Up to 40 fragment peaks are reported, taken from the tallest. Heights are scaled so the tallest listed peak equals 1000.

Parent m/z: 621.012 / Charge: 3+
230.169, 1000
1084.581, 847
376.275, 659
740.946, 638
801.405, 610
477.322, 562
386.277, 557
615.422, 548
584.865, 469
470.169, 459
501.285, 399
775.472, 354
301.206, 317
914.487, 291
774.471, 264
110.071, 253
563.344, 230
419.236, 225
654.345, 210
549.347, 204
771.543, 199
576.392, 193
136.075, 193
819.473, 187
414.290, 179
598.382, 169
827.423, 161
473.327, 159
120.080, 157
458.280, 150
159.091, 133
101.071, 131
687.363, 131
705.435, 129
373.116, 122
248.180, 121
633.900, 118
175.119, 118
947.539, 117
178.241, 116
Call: (tmt)-DGVWNLQNEVTK(tmt) - 99%
Molecular formula: C77[13C]8H135N19[15N]2O25 | Calculated monoisotopic mass: 1860.0147 Da | Share of listed intensity explained: 38% | Backbone bonds with an ion: 9 of 11 | From protein: MPN domain-containing protein (PRPF8, A0ABI8AJX8) | Location: 1246-1257
Fragment assignments:
376.275	y1 +K(tmt)
477.322	y2 +T
576.392	y3 +V
705.435	y4 +E
819.473	y5 +N
947.539	y6 +Q
501.285	b3 +(tmt)-DGV
687.363	b4 +W
801.405	b5 +N
914.487	b6 +L
101.071	imm Q
159.091	imm W
230.169	tag ion

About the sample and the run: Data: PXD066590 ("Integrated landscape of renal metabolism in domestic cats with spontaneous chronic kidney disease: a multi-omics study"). The sample was taken from Felis catus. The sample: material: kidney medulla. The protease used was trypsin. The instrument was Orbitrap Fusion Lumos.